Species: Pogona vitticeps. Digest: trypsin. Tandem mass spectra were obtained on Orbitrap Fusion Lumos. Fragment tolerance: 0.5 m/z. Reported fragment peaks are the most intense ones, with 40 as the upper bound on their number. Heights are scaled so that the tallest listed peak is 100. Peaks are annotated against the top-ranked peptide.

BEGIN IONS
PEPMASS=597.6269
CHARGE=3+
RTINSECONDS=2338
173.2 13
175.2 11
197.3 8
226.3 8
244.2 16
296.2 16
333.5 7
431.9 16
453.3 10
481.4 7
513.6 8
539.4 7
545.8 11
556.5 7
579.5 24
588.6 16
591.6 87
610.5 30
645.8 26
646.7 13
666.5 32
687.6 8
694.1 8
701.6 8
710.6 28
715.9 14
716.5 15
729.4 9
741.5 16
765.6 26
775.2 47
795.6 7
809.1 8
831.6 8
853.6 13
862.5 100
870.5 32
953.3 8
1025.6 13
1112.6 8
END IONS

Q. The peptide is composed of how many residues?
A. 18 amino acid residues.

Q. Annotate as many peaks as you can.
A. 579.5 is y5 | 666.5 is y6 +S | 862.5 is y8 +PV | 431.9 is y8++ | 1025.6 is y9 +Y | 513.6 is y9++ | 1112.6 is y10 +S | 687.6 is y13++ +SSS | 715.9 is y14++ +G | 244.2 is b3-H2O | 175.2 is y1 or b2 | 765.6 is y7 or y15++

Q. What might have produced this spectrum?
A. {"SSSVGSSSSYPVSPAHVR": 0.99}

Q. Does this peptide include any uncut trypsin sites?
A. None.